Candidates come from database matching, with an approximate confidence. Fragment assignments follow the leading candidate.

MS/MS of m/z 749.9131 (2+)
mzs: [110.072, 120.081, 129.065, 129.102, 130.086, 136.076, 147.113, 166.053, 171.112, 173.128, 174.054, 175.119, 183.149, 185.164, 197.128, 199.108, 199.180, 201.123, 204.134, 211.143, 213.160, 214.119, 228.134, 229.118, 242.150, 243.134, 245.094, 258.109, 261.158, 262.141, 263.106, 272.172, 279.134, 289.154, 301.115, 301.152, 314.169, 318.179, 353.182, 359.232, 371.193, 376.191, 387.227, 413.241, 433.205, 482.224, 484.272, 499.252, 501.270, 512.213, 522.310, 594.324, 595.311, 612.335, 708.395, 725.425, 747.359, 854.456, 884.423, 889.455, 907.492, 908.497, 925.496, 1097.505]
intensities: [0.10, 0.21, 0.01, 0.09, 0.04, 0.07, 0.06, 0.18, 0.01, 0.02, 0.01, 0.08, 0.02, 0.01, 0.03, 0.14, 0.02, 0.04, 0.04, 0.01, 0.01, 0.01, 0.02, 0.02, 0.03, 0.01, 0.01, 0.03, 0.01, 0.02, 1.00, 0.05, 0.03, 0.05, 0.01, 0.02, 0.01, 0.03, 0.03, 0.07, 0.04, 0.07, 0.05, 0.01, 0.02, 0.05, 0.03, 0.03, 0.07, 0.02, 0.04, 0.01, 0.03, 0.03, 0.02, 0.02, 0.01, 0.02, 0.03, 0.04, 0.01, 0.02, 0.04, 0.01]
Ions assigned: y2 (263.106), y1 (166.053), y2-CH4SO (199.108), y3 (376.191), b4-NH3 (482.224), b8 (925.496), int IQE (371.193), b2 (242.150), b3-NH3 (353.182), b5 (612.335), b5-NH3 (595.311), int QE (258.109), b4 (499.252), int LP-CO (183.149), b6-NH3 (708.395), b7 (854.456), b6 (725.425), int IEA (314.169), int EL (243.134), int LP (211.143), int VL (213.160), int IEAV (413.241), int AV (171.112), y2-H2O (245.094), int VL-CO (185.164), b5-H2O (594.324), b8-H2O (907.492)
Ranking:
1. QIQELIEAVVLPM[+15.9949], probability 0.95
Modified residues: oxidation on M13 | Precursor error: +0.3 ppm | Bond coverage: 9 of 12 | Specificity: one end was not made by the enzyme | Stretches of unproven order: Q1-I2, Q3-E4

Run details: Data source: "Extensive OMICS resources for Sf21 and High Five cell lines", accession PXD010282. Species listed for the study: Spodoptera frugiperda and Trichoplusia ni. Recorded for this sample: strain: Sf21; material: cells; extract: tryptic peptides, high pH reversed-phase prefractionated; method: MaxQuant Andromeda peak list, HCD FTMS. The peptides result from digestion with trypsin. Charge deconvolution was applied to those fragments whose charge was readable.